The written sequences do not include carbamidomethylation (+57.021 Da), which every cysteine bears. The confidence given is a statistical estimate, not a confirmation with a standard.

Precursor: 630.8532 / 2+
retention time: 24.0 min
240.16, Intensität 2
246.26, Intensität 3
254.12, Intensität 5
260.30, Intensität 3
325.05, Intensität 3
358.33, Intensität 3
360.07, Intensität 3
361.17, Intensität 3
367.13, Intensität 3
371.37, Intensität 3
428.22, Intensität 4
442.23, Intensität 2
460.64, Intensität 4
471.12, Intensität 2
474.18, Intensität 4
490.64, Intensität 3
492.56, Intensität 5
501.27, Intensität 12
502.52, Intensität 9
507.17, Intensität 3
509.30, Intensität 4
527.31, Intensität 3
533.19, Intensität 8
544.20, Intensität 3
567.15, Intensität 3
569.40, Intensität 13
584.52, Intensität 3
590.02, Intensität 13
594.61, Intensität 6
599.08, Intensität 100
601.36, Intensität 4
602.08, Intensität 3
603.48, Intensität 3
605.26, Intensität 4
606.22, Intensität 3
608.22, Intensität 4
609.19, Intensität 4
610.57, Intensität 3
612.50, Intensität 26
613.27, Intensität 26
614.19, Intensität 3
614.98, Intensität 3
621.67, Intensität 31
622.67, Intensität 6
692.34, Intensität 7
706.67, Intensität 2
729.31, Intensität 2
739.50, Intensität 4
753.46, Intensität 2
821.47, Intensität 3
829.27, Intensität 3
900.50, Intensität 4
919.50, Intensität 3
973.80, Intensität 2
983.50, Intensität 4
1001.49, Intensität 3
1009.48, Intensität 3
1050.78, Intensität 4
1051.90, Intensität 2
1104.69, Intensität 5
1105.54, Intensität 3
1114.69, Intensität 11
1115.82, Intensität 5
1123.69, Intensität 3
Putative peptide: RPVSEIM[Oxidation]ATLK
ID confidence: 99%
Lower-ranked matches: n/a
Error: +0.9 ppm; Matched intensity: 24%; Cleavages seen: 7 of 10; Protein match: Integral membrane protein (H641_05006, U1GFD7); Position in protein: 5-15; Organism: Cutibacterium granulosum; Neutral mass: 1259.692 Da; Stretches of unproven order: V3-S4, I6-A8
Ions assigned: 254.12: b2, 260.30: y2, 501.27: b9^2, 569.40: b5, 621.67: precursor-H2O^2, 821.47: y7, 900.50: b8, 983.50: b9-H2O, 1001.49: b9, 1104.69: y10, 1105.54: y10 13C, 1114.69: b10, 1115.82: b10 13C

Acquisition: Species: Cutibacterium granulosum DSM 20700. Digestion protease: trypsin. For these measurements the instrument was Orbitrap Fusion Lumos and fragmentation was done by CID. Fragment masses are of low resolution, good to about 0.5 m/z.